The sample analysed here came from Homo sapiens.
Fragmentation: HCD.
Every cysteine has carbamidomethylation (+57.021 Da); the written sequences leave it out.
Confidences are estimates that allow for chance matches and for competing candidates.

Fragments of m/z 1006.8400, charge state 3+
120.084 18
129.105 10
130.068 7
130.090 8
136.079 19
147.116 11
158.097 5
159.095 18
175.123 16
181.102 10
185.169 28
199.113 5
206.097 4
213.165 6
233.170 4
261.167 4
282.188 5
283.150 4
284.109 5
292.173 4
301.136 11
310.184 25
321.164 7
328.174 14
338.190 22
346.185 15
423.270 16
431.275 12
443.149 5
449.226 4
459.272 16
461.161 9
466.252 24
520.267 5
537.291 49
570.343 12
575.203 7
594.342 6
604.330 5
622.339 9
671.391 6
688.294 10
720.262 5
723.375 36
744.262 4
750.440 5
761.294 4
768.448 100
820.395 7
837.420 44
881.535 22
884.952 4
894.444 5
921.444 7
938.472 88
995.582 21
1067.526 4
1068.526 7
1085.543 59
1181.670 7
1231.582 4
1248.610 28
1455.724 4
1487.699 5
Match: MVLLMIPWGSAAKLVCYFTNWAQYR
Probability: 0.45
Next best: ESQM[Oxidation]TPSHGGSPVGPPQLPIMSSLRQRK (0.10)
Annotation (best match): 1067.53 y8-H2O